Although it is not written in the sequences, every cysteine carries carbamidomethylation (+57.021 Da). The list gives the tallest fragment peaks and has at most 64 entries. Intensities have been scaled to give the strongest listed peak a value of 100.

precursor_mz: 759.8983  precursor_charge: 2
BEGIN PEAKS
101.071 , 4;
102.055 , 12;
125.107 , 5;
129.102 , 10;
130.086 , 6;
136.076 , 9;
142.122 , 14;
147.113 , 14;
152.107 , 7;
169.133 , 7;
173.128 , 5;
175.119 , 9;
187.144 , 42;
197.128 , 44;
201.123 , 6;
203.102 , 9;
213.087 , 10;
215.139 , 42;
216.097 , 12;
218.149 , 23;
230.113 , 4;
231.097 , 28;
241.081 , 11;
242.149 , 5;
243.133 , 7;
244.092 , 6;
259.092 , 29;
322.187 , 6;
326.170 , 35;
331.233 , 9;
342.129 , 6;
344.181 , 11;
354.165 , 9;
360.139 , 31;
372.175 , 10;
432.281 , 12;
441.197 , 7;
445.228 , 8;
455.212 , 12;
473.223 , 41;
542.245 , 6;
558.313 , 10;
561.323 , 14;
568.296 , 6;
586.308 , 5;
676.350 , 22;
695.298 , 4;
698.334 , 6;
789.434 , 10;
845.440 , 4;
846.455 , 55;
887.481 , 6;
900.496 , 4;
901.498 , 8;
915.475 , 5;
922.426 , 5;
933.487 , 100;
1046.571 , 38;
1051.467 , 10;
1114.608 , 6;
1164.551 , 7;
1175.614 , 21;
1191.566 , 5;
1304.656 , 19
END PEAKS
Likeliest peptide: LTEELSGLDETIAK
Match confidence: 99%
Runners-up: none
Chemical formula: C65H111N15O26; Error: -0.3 ppm; Bonds covered: 12 of 13; Protein match: Myosin-3 (MYH3, P11055); Protein positions: 979-992; Species: Homo sapiens; Neutral mass: 1517.782 Da; Residues the ladder does not order: L1-T2
Matched peaks:
102.06: imm. E
129.10: y1-H2O+
130.09: y1-NH3+
147.11: y1+
187.14: a2+
197.13: b2-H2O+
201.12: y2-NH3+
203.10: internal TE-CO
213.09: internal TE-H2O
215.14: b2+
218.15: y2+
231.10: internal TE
241.08: internal EE-H2O
243.13: internal EL
259.09: internal EE
326.17: b3-H2O+
331.23: y3+
342.13: internal TEE-H2O
344.18: b3+
354.17: internal EEL-H2O
360.14: internal TEE
372.18: internal EEL
432.28: y4+
445.23: a4+
455.21: b4-H2O+
473.22: b4+
558.31: a5+
561.32: y5+
568.30: b5-H2O+
586.31: b5+
676.35: y6+
789.43: y7+
846.46: y8+
915.48: y9-H2O+
933.49: y9+
1046.57: y10+
1175.61: y11+
1304.66: y12+

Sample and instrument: Species sampled: Homo sapiens. Cell proteome digests analysed on a Q Exactive Plus, either as one unfractionated run or after strong cation exchange (SCX) peptide fractionation. Fragmentation mode: HCD.